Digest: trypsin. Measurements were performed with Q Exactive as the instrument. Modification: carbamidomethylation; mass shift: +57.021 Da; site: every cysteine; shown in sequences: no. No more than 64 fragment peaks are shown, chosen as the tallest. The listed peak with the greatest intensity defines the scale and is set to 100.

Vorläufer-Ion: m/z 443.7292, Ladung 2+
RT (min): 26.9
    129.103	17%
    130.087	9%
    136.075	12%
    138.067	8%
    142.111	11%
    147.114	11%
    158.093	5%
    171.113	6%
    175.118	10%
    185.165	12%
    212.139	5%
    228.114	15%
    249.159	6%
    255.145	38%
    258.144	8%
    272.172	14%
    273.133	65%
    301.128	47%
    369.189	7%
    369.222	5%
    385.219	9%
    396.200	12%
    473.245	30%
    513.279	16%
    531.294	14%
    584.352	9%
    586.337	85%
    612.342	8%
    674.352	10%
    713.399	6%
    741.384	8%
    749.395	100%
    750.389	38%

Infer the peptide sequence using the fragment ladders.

Taking the precursor at m/z 443.7292 with its charge of 2+, we get a neutral mass of 885.444 Da.

y series, C-terminal end first, starting from the mass of water plus a proton (19.018):
y1 175.118: +156.100 = R
y2 272.172: +97.054 = P
y4 473.245: +201.073 = a gap consistent with N + S
y5 586.337: +113.092 = L/I
y6 749.395: +163.058 = Y
Beyond the last y ion, up to the whole peptide (MH+): 137.06 = H

These singly charged ions give only part of the sequence: HYL[201.073]PR. L stands for leucine or isoleucine, which have the same mass.

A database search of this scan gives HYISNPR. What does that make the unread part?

201.073: SN, 201.075 by calculation
Total: 885.446 Da calculated, 885.444 Da from the precursor.

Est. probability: 99%
Fragment assignments: 136.075 immonium Y; 158.093 y1-NH3; 175.118 y1; 255.145 y2-NH3; 272.172 y2; 273.133 a2; 301.128 b2; 369.189 y3-NH3; 396.200 b3-H2O; 473.245 y4; 586.337 y5; 749.395 y6
Likely co-fragmented peptide: RLDQVEK, charge 2, m/z 444.25; its peaks: 147.114 y1; 385.219 b3; 513.279 b4; 612.342 b5; 741.384 b6